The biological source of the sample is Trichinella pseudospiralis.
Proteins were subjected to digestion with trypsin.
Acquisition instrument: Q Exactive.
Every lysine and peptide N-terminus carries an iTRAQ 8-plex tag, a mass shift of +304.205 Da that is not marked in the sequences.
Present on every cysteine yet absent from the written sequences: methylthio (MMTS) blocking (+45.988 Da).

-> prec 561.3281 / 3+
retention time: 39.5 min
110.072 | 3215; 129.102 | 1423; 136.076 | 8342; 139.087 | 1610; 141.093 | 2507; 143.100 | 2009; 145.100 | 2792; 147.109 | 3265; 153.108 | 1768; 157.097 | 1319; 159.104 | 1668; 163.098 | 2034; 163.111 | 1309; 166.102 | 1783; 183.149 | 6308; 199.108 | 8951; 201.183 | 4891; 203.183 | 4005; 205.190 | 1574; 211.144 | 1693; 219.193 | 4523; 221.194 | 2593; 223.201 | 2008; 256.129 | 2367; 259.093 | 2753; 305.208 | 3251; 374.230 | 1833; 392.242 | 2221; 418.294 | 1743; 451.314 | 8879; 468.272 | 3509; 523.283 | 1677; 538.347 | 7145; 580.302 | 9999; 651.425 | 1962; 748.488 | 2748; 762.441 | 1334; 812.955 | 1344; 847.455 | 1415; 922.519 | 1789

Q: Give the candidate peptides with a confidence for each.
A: SMGPIGSPLSK
Reliability: 99%

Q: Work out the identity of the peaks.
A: 451.314 -> y1, 538.347 -> y2, 651.425 -> y3, 748.488 -> y4, 392.242 -> b1, 523.283 -> b2, 580.302 -> b3, 847.455 -> b6, 305.208 -> intact tag

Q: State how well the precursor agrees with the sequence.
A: Taking 561.3304 as the calculated m/z, the error equals -4.1 ppm.

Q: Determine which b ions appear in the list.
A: b1, b2, b3 and b6.